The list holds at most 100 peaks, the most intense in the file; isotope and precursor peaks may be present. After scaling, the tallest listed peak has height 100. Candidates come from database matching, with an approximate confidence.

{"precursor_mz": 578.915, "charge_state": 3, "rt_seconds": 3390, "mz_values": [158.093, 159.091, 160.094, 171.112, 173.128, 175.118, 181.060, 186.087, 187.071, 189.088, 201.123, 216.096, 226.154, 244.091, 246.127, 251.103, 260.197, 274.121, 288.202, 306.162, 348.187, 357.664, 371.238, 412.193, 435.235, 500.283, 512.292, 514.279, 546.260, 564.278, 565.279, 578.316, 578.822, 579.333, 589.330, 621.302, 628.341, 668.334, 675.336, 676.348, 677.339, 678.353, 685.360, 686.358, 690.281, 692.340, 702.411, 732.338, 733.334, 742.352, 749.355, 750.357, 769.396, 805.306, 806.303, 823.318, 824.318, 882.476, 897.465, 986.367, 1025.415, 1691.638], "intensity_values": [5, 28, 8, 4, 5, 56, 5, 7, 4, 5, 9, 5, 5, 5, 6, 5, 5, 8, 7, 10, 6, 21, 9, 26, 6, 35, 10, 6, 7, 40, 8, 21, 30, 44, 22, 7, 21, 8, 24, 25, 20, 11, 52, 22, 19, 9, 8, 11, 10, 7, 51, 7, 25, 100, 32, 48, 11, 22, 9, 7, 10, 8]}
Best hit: ESGRYDDYGQEM(ox)LR
Conf.: secure, 99%
Elemental formula: C71H107N21O28S
Bond coverage: 7 of 13
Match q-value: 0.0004
Species: Ruegeria pomeroyi
Peak assignments: 805.31 [b7-18], 175.12 [y1], 685.36 [y6-64], 749.36 [y6], 823.32 [b7], 564.28 [y4], 500.28 [y4-64], 806.30 [b7-18 13C], 412.19 [b4-18], 686.36 [y6-64 13C], 628.34 [y5-64], 690.28 [b6-18], 824.32 [b7 13C], 732.34 [y6-17], 692.34 [y5], 371.24 [y3-64], 565.28 [y4 13C], 186.09 [int(GQ)], 986.37 [b8], 546.26 [y4-18], 750.36 [y6 13C], 288.20 [y2], 435.24 [y3], 189.09 [a2], 158.09 [y1-17]

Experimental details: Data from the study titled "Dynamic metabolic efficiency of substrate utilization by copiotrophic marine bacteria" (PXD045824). Species in the dataset: Alteromonas macleodii and Ruegeria pomeroyi DSS-3. For digestion, trypsin was used. Note that the instrument was Orbitrap Fusion.